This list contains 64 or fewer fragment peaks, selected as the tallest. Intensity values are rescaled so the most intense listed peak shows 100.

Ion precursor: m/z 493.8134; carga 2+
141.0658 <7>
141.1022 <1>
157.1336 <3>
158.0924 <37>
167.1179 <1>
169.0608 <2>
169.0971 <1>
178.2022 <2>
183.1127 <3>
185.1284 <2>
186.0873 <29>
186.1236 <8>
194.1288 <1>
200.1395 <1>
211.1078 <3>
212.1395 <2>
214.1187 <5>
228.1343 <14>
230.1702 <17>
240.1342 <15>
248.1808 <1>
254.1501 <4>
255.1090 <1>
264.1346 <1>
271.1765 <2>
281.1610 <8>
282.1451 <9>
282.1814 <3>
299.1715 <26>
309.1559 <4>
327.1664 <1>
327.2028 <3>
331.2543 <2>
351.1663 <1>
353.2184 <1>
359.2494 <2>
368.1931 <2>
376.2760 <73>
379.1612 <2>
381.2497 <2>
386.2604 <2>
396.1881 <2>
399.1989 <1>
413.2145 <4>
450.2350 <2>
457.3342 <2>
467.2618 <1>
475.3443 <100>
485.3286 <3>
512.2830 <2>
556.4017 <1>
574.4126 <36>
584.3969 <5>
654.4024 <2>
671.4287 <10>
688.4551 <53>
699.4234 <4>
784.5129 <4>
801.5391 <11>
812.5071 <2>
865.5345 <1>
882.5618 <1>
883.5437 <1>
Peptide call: NALNVVK[TMT6plex] - good
Mods: a TMT 6/10/11-plex tag on K7
Monoisotopic mass: 985.6123 Da
Precursor mass error: -0.1 ppm
Matched intensity: 84%
Backbone bonds with an ion: 5 of 6
Measured neutral mass: 985.612 Da
Order not shown by the fragments: N1-A2
Ions assigned: y1 at 376.2760 | y2 at 475.3443 | y3 at 574.4126 | y4 at 688.4551 | y5 at 801.5391 | b2 at 186.0873 | b3 at 299.1715 | b4 at 413.2145 | b5 at 512.2830 | y1-NH3 at 359.2494 | y2-H2O at 457.3342 | y3-H2O at 556.4017 | y4-NH3 at 671.4287 | y5-NH3 at 784.5129 | b2-NH3 at 169.0608 | b3-H2O at 281.1610 | b3-NH3 at 282.1451 | b4-NH3 at 396.1881 | a2 at 158.0924 | a3 at 271.1765 | internal AL-CO at 157.1336 | internal AL at 185.1284 | internal NV-CO at 186.1236 | internal LN-CO at 200.1395 | internal NV at 214.1187 | internal LN at 228.1343 | internal LNV at 327.2028 | cleaved tag at 230.1702

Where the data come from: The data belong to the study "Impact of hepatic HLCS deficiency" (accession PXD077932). Taxonomy: Mus musculus. Experimental condition: run type: fraction series; material: liver; genotype: Hlcs floxed; time: 24 h fasted; tmt mix: eGFP-injected control and iCre-injected Hlcs liver knockout; fraction: 16. Cleavage enzyme: trypsin. Tandem mass spectra were obtained on Orbitrap Fusion Lumos by means of HCD fragmentation.